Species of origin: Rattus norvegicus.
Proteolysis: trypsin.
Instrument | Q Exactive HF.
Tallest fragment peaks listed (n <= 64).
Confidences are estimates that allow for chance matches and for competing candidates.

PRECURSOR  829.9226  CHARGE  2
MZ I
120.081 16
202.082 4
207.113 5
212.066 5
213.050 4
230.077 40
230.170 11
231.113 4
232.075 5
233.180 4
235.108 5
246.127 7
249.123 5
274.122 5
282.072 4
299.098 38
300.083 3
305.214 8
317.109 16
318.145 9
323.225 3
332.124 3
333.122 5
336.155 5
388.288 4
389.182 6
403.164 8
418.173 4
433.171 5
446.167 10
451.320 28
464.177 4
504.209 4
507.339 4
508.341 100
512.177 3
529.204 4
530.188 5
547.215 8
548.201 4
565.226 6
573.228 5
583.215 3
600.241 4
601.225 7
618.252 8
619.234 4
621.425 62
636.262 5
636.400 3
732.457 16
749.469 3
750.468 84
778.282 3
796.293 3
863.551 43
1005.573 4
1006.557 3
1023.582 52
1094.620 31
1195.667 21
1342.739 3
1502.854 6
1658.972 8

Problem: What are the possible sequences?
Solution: NDSFTAC[Carbamidomethyl]IELGK[TMTpro]
Match probability: 99%

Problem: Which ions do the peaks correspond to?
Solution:
* 120.08 = immonium F
* 202.08 = a2
* 207.11 = internal SF-CO
* 212.07 = b2-H2O
* 213.05 = b2-NH3
* 230.08 = b2
* 231.11 = internal FT-H2O
* 232.08 = internal AC[Carbamidomethyl]
* 235.11 = internal SF
* 246.13 = internal C[Carbamidomethyl]I-CO
* 249.12 = internal FT
* 274.12 = internal C[Carbamidomethyl]I
* 299.10 = b3-H2O
* 300.08 = b3-NH3
* 305.21 = whole tag
* 317.11 = b3
* 318.15 = internal SFT-H2O
* 333.12 = internal TAC[Carbamidomethyl]
* 336.16 = internal SFT
* 403.16 = internal C[Carbamidomethyl]IE
* 446.17 = b4-H2O
* 451.32 = y1
* 464.18 = b4
* 508.34 = y2
* 547.22 = b5-H2O
* 548.20 = b5-NH3
* 565.23 = b5
* 618.25 = b6-H2O
* 619.23 = b6-NH3
* 621.43 = y3
* 636.26 = b6
* 732.46 = y4-H2O
* 750.47 = y4
* 778.28 = b7-H2O
* 796.29 = b7
* 863.55 = y5
* 1005.57 = y6-H2O
* 1006.56 = y6-NH3
* 1023.58 = y6
* 1094.62 = y7
* 1195.67 = y8
* 1342.74 = y9

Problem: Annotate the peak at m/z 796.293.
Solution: For m/z 796.293, the assignment is b7: the first 7 residues (NDSFTAC), charge 1+.